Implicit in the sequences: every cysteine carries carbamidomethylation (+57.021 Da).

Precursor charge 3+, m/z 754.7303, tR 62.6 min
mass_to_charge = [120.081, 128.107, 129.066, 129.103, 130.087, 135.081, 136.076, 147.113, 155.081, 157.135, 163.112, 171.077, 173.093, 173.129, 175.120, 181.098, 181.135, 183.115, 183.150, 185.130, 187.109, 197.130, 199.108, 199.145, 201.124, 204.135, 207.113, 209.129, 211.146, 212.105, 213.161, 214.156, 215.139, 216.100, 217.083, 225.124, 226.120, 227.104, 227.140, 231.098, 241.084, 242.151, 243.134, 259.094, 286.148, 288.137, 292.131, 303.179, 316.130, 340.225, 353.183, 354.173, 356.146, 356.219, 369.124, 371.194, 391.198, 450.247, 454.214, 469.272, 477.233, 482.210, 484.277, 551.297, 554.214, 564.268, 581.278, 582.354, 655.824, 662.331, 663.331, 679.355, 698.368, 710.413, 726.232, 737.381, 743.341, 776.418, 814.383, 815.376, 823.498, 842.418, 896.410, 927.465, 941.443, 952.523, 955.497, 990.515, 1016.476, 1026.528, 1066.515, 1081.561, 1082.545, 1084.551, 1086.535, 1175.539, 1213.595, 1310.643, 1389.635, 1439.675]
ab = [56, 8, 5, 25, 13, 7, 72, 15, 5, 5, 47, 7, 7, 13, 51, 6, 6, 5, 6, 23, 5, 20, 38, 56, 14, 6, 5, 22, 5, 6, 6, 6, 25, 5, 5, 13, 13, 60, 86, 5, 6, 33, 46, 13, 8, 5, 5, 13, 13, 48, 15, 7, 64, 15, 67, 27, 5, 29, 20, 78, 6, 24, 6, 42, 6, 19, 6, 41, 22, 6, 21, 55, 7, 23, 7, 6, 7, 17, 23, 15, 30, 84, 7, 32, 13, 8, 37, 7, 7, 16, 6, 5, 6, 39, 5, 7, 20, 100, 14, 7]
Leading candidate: (+42.01)-ALLELQLEPEELYQTFQR
Confidence in the match: probable, 85%
Theoretical neutral mass: 2261.1580 Da
Intensity explained: 66%
Bonds covered: 16 of 17
Peak labels: 1310.643 (y10), 227.140 (b2), 842.418 (y6), 469.272 (b4), 136.076 (immonium Y), 356.146 (internal EPE), 227.104 (internal EP), 120.081 (immonium F), 199.145 (a2), 679.355 (y5), 175.120 (y1), 340.225 (b3), 243.134 (internal LE), 551.297 (y4), 582.354 (b5), 1084.551 (y8), 199.108 (internal EP-CO), 955.497 (y7), 242.151 (internal LQ), 823.498 (b7), 450.247 (y3), 371.194 (internal ELQ), 215.139 (internal LE-CO), 710.413 (b6), 209.129 (b2-H2O), 655.824 (y10²⁺), 1213.595 (y9), 353.183 (internal ELQ-H2O), 356.219 (internal LLE), 259.094 (internal EE), 303.179 (y2), 225.124 (internal LE-H2O), 286.148 (y2-NH3), 1439.675 (y11), 484.277 (internal LELQ), 241.084 (internal EE-H2O), 662.331 (y5-NH3), 214.156 (internal LQ-CO), 292.131 (internal YQ), 231.098 (internal EE-CO)

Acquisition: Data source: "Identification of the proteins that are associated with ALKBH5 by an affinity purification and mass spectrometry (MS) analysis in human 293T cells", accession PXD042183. organism=Homo sapiens. Sample conditions: strain: HEK293T; material: nuclear extract; genotype: overexpression of HA-tagged ALKBH5; treatment: anti-HA affinity purification (bait HA-ALKBH5); medium: DMEM with 10% fetal bovine serum; extract: anti-HA immunoprecipitate, in-gel. Digest: trypsin. Fragment spectra were generated by HCD and measured on Q Exactive.